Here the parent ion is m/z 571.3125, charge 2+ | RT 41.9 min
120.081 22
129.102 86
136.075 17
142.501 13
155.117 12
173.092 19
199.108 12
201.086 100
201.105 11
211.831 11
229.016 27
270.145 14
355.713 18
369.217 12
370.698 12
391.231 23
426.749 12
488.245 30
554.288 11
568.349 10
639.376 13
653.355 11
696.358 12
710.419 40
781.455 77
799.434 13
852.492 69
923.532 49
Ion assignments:
568.349: b6
639.376: b7
710.419: b8
355.713: b8^2
781.455: b9
391.231: b9^2
852.492: b10
426.749: b10^2
923.532: b11
201.086: y2-18
Potential peptides:
1) KPGSVVAAAAAEA, probability 99%
Modified residues: none
Calculated monoisotopic mass: 1140.6139 Da
Precursor mass error: -3.0 ppm
Share of listed intensity explained: 54%
Bond coverage: 6 of 12
Protein: Methyl-CpG-binding protein 2 (MECP2, P51608)
Measured neutral mass: 1140.610 Da
Order not fixed by the main ion series: K1-V6, E12-A13

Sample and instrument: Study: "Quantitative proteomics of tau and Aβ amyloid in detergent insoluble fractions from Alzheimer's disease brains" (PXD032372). Sampled organism(s): Homo sapiens. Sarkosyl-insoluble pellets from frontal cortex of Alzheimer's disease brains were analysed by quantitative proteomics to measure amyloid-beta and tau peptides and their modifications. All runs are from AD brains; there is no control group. The sample: material: frontal cortex; clinical group: Alzheimer's disease. Digested with Lys-N. The spectra come from Orbitrap Eclipse, and fragmentation was by HCD.